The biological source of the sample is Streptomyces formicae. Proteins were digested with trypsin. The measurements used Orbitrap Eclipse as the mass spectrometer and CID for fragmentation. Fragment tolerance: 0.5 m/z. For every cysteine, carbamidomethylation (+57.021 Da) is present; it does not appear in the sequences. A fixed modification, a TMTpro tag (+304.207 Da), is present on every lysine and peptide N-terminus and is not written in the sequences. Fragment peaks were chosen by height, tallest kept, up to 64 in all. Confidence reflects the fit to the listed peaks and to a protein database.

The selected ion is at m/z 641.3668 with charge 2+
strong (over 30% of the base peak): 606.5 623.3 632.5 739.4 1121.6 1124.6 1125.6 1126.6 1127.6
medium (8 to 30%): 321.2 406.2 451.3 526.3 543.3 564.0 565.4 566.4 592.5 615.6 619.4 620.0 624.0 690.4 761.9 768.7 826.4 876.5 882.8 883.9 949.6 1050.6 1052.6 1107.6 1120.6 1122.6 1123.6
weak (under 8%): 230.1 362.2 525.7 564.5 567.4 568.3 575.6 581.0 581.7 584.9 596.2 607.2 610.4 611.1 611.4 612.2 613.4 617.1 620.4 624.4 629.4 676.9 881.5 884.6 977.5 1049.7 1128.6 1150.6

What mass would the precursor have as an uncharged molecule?
Multiplying (m/z − 1.00728) by 2 gives a neutral mass of 1280.719 Da.

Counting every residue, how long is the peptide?
Residue count: 8.

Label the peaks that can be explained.
406.2 b(1); 526.3 y(5)-NH3; 543.3 y(5); 592.5 b(2); 632.5 precursor-H2O(2+); 690.4 y(6); 739.4 b(3); 876.5 y(7); 949.6 b(5); 1050.6 b(6); 1107.6 b(7)

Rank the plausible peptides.
TWFPLTGR (firm)

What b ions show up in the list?
b1, b2, b3, b5, b6 and b7.